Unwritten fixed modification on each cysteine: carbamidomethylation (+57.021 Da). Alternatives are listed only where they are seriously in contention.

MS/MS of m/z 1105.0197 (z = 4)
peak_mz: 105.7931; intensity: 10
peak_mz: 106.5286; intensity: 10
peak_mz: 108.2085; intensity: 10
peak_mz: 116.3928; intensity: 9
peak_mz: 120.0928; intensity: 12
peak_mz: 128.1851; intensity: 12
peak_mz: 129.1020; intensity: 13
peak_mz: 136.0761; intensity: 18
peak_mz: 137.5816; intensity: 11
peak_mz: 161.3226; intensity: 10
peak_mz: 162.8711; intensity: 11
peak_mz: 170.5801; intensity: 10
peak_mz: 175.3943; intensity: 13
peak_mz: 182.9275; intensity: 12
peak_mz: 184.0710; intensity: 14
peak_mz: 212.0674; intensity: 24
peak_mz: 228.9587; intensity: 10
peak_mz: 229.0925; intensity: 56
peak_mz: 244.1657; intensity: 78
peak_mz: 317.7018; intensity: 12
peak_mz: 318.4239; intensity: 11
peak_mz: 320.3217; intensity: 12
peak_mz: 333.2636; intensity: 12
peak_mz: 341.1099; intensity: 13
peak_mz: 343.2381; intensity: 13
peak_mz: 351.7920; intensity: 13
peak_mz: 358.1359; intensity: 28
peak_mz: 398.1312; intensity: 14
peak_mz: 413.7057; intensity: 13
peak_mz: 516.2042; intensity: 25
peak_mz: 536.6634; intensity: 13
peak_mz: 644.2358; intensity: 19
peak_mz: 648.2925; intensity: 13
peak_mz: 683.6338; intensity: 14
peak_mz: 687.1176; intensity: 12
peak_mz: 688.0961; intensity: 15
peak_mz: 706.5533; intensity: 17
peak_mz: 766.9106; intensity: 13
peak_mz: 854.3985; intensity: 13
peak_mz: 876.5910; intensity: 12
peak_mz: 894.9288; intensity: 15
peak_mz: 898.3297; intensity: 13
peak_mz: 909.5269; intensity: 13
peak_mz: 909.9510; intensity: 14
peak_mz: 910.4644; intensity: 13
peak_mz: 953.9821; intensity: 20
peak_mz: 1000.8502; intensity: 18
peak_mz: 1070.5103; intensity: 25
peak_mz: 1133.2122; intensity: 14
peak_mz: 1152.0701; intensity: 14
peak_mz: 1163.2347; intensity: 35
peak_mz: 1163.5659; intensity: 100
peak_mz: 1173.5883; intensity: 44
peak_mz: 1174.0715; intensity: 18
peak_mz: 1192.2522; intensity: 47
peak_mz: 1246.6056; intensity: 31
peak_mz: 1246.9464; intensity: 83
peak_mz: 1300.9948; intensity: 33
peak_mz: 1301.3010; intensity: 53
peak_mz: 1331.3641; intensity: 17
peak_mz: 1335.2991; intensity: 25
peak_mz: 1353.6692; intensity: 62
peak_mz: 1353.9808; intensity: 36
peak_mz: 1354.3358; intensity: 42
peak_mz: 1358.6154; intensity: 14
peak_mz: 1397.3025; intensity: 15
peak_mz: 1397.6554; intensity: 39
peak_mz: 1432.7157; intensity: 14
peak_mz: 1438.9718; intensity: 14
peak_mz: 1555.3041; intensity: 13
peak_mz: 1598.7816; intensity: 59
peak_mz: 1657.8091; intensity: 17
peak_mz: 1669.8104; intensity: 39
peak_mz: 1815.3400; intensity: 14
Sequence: NNEGTYYSPNYNPQSRSVPPSASHVAPTETFTYEWTVPK picked at isotope +1 0.80
Labelled peaks:
- 244.1657: y2
- 343.2381: y3
- 1598.7816: y13
- 1669.8104: y14
- 1163.2347: y31+++
- 1192.2522: y32+++
- 1246.6056: y33+++
- 1353.6692: y36+++
- 229.0925: b2
- 358.1359: b3
- 516.2042: b5
- 1358.6154: b36+++
- 129.1020: y1-H2O
- 212.0674: b2-NH3
- 341.1099: b3-NH3
- 398.1312: b4-NH3
- 136.0761: imm. Y
- 1163.5659: y31+++ isotope
- 1246.9464: y33+++ isotope

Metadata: Sample organism: Homo sapiens. The proteins had been digested by trypsin. For these spectra the fragmentation method was HCD.